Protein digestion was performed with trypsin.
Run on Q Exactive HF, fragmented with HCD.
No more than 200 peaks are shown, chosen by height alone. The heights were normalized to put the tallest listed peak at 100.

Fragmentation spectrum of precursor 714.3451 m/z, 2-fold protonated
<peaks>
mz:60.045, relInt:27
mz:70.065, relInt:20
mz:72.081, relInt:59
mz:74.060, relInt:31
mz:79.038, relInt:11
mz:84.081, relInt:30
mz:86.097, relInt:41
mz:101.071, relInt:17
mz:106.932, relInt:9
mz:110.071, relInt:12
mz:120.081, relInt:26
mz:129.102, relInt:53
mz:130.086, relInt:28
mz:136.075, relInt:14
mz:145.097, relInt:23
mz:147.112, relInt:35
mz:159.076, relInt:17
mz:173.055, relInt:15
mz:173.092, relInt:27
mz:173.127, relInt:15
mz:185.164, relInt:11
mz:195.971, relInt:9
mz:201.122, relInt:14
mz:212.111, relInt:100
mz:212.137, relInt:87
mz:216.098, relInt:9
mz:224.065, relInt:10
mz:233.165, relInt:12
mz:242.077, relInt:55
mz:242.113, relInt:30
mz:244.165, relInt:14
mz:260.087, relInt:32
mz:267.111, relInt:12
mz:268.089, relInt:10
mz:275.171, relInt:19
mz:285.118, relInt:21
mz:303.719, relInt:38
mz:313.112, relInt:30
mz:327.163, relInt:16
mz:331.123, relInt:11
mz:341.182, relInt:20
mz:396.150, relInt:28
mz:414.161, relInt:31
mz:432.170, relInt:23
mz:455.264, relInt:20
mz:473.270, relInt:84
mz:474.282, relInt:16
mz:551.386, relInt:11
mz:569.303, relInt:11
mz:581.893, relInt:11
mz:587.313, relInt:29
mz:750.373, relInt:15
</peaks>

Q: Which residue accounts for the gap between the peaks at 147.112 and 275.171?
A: Subtraction gives 128.059, which matches the residue mass of glutamine (Q) (128.059).

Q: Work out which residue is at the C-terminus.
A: K (lysine).

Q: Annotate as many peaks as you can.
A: y1+ 147.112, y2+ 275.171, y4+ 473.270, y5+ 587.313, y6+ 750.373, b2+ 173.055, b3+ 260.087, b4+ 331.123, b5+ 432.170, y1-H2O+ 129.102, y1-NH3+ 130.086, y4-H2O+ 455.264, y5-H2O+ 569.303, b3-H2O+ 242.077, b4-H2O+ 313.112, b5-H2O+ 414.161, internal AT-CO 145.097, internal SA 159.076, internal AT 173.092, internal TV-CO 173.127, internal TV 201.122, internal PTQ 327.163, immonium S 60.045, immonium P 70.065, immonium V 72.081, immonium T 74.060, immonium K-NH3 84.081, immonium Q 101.071, immonium F 120.081, immonium Y 136.075

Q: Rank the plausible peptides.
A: GDSATVFYNPTQK [firm]

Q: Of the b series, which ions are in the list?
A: b2, b3, b4 and b5.

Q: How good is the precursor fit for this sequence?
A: Taking 714.3437 as the calculated m/z, the error equals +2.0 ppm.

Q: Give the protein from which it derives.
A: NAD(FAD)-dependent dehydrogenase (FTRO_0010940, A0A3F3GW58), residues 278 to 290 (other genes whose proteins hold it: 1).

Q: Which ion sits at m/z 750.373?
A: It is y6+ at m/z 750.373: the last 6 residues (YNPTQK), charge 1+.